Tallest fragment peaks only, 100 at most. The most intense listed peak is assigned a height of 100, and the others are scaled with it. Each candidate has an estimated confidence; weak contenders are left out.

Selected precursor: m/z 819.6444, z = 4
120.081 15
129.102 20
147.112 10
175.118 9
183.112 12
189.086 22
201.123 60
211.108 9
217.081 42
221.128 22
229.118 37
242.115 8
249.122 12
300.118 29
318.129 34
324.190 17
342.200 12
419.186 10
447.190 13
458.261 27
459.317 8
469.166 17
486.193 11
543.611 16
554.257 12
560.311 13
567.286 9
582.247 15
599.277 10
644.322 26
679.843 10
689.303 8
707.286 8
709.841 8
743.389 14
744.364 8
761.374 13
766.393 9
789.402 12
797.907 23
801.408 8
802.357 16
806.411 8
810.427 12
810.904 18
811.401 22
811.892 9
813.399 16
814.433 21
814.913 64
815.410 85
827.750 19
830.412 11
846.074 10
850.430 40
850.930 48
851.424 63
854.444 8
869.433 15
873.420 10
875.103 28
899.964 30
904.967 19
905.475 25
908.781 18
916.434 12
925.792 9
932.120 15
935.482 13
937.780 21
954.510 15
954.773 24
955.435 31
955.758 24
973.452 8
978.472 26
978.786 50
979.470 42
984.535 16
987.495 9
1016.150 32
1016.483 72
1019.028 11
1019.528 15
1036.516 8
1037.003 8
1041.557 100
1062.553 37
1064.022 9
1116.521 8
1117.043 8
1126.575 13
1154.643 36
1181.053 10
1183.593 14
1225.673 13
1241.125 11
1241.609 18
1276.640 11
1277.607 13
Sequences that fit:
* SETFSTAADNQSEVTIHVLQGERPM(ox)AAQNK (very high)
Theoretical neutral mass: 3274.5524 Da
Error: -1.2 ppm
Share of listed intensity explained: 27%
Bond coverage: 17 of 29
Interpreted peaks: 120.081 immonium F, 129.102 y1-H2O, 147.112 y1, 189.086 a2, 217.081 b2, 300.118 b3-H2O, 318.129 b3, 447.190 b4-H2O, 679.843 y12++, 789.402 y21+++, 797.907 y14++, 827.750 y22+++, 851.424 y23+++, 854.444 y15++, 875.103 y24+++, 904.967 y16++, 905.475 y16++ isotope, 908.781 y25+++, 937.780 y26+++, 954.510 y17++, 1019.028 y18++, 1019.528 y18++ isotope, 1062.553 y19++, 1126.575 y20++, 1183.593 y21++, 1241.125 y22++, 1276.640 y23++

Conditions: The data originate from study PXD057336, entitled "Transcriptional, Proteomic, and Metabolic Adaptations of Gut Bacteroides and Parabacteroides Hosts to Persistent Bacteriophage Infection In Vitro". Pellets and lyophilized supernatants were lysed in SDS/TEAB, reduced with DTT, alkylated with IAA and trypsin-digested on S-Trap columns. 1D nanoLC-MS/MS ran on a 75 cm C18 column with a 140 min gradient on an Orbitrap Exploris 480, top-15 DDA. The protein sample was treated with trypsin for digestion. Spectra were recorded on Orbitrap Exploris 480 using HCD fragmentation.